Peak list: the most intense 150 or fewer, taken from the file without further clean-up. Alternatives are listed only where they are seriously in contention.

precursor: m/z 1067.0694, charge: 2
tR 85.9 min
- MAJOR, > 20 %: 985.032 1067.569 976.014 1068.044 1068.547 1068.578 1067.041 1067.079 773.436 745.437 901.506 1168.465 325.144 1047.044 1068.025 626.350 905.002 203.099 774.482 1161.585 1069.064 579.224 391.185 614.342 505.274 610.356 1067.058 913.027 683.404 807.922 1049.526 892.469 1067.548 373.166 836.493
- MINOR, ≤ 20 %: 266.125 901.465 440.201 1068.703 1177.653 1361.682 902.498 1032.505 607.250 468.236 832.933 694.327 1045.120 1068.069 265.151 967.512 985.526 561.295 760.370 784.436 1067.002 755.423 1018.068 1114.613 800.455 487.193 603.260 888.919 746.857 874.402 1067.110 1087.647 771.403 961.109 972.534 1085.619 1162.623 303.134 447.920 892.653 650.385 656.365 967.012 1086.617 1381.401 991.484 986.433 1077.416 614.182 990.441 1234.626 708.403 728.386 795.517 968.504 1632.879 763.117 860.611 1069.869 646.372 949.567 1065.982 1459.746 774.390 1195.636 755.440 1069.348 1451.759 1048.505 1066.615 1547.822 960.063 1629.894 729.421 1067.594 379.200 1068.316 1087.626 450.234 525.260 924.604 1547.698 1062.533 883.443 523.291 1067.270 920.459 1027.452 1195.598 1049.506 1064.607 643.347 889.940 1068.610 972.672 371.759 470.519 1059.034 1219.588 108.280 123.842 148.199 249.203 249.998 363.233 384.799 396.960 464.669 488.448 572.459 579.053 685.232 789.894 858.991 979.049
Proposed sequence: STTTIGLVQALGAHLYQNVF
Match confidence: almost certain
Other contenders: -
Modified residues: none | Calculated mass: 2132.1266 Da | Error: -1.1 ppm | Intensity explained: 16% | Bonds covered: 12 of 19 | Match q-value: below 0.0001 | Organism: Homo sapiens | Cleavage: one end was not made by the enzyme
Peaks accounted for:
976.014  b19-NH3++
773.436  b8
901.506  b9
1161.585  y10
391.185  b4
373.166  b4-H2O
265.151  y2
561.295  b6
755.423  b8-H2O
972.534  b10
1085.619  b11
656.365  b7-H2O
1086.617  b11 isotope
991.484  y8
1459.746  y13
1048.505  y9
1629.894  y15
379.200  y3
1087.626  b11 2nd isotope
920.459  y7
1049.506  y9 isotope

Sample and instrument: organism=Homo sapiens. Sample conditions: material: esophagogastric junction tissue. Proteolysis: trypsin. Which instrument? autoflex.